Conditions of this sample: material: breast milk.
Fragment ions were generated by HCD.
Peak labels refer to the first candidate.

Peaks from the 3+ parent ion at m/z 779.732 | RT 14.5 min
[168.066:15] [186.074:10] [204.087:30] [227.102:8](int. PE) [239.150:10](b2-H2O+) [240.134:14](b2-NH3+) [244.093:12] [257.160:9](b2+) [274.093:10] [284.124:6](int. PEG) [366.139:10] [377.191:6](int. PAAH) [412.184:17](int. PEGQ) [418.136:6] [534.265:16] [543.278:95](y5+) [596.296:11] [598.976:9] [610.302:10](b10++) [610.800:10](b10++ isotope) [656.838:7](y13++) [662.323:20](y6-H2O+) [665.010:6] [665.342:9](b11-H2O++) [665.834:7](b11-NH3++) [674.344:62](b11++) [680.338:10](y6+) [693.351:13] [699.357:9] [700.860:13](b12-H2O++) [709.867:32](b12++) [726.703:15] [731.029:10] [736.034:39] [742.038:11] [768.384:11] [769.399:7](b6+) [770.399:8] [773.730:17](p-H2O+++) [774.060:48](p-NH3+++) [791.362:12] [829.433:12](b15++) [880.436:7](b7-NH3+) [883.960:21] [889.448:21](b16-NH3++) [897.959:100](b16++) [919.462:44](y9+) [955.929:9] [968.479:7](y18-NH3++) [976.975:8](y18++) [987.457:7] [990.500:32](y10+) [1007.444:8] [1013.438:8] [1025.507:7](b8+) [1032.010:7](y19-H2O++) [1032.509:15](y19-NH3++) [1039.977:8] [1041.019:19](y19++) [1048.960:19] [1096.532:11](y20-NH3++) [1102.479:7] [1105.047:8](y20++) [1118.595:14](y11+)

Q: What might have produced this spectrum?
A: KQQQQQQQGHKAPAAHPEGQL
ID confidence: confident, 99%
Likely co-fragmented peptide: DQADGSRASVDSGSSEEQGGSSRA (3+, m/z 780.67): b2+ 244.093, y6+ 534.265, y8+ 791.362, y10+ 1007.444, b11+ 1102.479